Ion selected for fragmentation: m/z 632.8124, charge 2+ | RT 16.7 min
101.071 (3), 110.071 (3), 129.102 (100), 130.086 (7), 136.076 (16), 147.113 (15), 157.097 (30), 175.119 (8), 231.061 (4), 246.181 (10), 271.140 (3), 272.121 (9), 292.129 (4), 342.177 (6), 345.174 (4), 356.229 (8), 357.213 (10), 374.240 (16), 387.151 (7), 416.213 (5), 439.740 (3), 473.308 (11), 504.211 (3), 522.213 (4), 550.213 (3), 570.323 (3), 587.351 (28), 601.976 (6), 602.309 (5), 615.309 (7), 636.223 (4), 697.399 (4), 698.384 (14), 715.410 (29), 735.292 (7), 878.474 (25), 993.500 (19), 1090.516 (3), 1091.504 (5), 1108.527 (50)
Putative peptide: GVDDYQNVQVK (high, 99%)
Modified residues: none
Bond coverage: 9 of 10
Source protein: Inosine-5'-monophosphate dehydrogenase (guaB, B2UQ38)
Protein positions: 140-150
Precursor neutral mass: 1263.610 Da
Order taken from the database: G1-V2
Fragment ions: a(2) (129.102), y(9) (1108.527), b(2) (157.097), y(6) (715.410), y(5) (587.351), y(7) (878.474), y(8) (993.500), y(3) (374.240), Y immonium (136.076), y(1) (147.113), y(6)-NH3 (698.384), y(4) (473.308), y(2) (246.181), y(3)-NH3 (357.213), b(3) (272.121), y(3)-H2O (356.229), b(4) (387.151), y(1)-NH3 (130.086), internal-QNV (342.177), y(9)-NH3 (1091.504), internal-YQ (292.129), internal-DD (231.061), Q immonium (101.071), y(9)-H2O (1090.516), y(5)-NH3 (570.323), y(7)++ (439.740), b(5) (550.213)

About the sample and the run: The sample comes from Akkermansia muciniphila ATCC BAA-835. Sample details: strain: MucT (ATCC BAA-835); material: cells; medium: basal medium; treatment: vehicle control; time: 12 h. Proteolysis was carried out with trypsin. Run on Orbitrap Exploris 480, fragmented with HCD.